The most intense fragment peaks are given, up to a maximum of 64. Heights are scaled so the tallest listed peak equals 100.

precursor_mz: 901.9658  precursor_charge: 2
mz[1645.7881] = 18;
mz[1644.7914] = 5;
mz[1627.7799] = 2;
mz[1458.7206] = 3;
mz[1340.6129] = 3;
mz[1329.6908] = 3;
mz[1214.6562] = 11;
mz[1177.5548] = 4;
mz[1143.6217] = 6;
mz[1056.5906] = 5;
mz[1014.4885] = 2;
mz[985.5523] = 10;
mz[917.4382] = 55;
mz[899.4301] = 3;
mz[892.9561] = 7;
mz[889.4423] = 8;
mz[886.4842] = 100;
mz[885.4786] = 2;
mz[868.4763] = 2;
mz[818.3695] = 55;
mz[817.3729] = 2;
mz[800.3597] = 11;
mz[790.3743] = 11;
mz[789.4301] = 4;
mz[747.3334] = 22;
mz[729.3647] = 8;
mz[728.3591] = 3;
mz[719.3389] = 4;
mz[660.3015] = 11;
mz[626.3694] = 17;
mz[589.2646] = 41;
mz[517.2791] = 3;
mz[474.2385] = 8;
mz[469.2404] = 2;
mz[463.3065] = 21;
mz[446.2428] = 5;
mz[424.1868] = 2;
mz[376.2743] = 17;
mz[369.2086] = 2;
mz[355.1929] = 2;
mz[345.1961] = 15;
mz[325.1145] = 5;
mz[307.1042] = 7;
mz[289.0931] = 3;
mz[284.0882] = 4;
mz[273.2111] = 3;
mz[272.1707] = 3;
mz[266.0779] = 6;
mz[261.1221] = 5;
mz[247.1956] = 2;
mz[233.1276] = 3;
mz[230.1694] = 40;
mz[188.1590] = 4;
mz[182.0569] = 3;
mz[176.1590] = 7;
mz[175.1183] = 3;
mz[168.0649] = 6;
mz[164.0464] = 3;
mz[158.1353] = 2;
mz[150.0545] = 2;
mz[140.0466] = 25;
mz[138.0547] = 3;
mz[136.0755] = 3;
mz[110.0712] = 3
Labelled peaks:
| m/z | ion |
|---|---|
| 376.2743 | y1+ +K(tmt) |
| 463.3065 | y2+ +S |
| 626.3694 | y3+ +Y |
| 789.4301 | y4+ +Y |
| 886.4842 | y5+ +P |
| 985.5523 | y6+ +V |
| 1056.5906 | y7+ +A |
| 1143.6217 | y8+ +S |
| 1214.6562 | y9+ +A |
| 1329.6908 | y10+ +D |
| 1458.7206 | y11+ +E |
| 345.1961 | b1+ +(tmt)-D |
| 474.2385 | b2+ +E |
| 589.2646 | b3+ +D |
| 660.3015 | b4+ +A |
| 747.3334 | b5+ +S |
| 818.3695 | b6+ +A |
| 917.4382 | b7+ +V |
| 1014.4885 | b8+ +P |
| 1177.5548 | b9+ +Y |
| 1340.6129 | b10+ +Y |
| 868.4763 | y5-H2O+ |
| 800.3597 | b6-H2O+ |
| 899.4301 | b7-H2O+ |
| 446.2428 | a2+ |
| 719.3389 | a5+ |
| 790.3743 | a6+ |
| 889.4423 | a7+ |
| 892.9561 | p-H2O++ |
| 233.1276 | PY-CO internal |
| 261.1221 | PY internal |
| 424.1868 | PYY internal |
| 136.0755 | imm(Y) |
| 230.1694 | intact tag |
Peptide: (tmt)-DEDASAVPYYSK(tmt)
Confidence in the match: 99%
Precursor mass error: +1.7 ppm
Bond coverage: 11 of 11
Protein match: E3 ubiquitin-protein ligase UBR4 N-terminal domain-containing protein (NEMVEDRAFT_v1g98120, A7RYW7)
Protein's organism: Nematostella vectensis
Order taken from the database: none

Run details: Origin (species): Nematostella vectensis. Conditions of this sample: material: decellularized mesoglea (extracellular matrix). Digestion enzyme: trypsin. Acquisition instrument: Q Exactive.